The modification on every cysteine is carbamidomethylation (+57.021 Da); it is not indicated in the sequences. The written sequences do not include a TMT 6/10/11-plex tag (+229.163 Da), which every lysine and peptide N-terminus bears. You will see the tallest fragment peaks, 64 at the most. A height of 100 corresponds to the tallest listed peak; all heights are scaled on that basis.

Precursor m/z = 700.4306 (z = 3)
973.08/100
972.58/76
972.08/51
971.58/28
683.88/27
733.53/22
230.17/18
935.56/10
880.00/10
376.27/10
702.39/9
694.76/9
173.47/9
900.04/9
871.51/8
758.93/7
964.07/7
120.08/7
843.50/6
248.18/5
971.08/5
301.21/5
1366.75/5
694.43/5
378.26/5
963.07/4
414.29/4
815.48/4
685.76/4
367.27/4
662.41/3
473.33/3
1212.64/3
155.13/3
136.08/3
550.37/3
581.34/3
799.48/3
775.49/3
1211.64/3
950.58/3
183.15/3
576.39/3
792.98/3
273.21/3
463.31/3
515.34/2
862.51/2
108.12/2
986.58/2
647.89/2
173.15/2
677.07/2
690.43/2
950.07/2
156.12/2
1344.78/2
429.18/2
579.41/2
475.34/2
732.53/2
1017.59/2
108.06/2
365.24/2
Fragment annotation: 376.27 (y1); 733.53 (y2); 367.27 (y2^2); 792.98 (y9^2); 843.50 (y10^2); 900.04 (y11^2); 301.21 (b1); 414.29 (b2); 515.34 (b3); 662.41 (b4); 775.49 (b5); 1017.59 (b7); 1366.75 (b10); 862.51 (b11^2); 273.21 (a1); 694.43 (precursor-H2O^3); 694.76 (precursor-NH3^3); 120.08 (F immonium); 230.17 (intact tag)
Call: ALTFLQNVIDKK and a sodium ion in place of a proton (+21.982 Da), position not fixed by the fragments [90%]
From protein: Large ribosomal subunit protein uL22 (CTHT_0067970, G0SGY1)
Residues: 44-55
Protein's organism: Chaetomium thermophilum
Neutral mass: 2098.270 Da

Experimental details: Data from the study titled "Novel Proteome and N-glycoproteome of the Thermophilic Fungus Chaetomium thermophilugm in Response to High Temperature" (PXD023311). The sample comes from Thermochaetoides thermophila. Recorded for this sample: strain: CGMCC 3.17990; material: mycelium; medium: CCM medium; time: 3 days growth; temperature: 30, 50 and 55 °C mixed in one TMT set; fraction: 16. The enzyme used for digestion was trypsin. Mass spectrometer Q Exactive Plus, fragmentation HCD.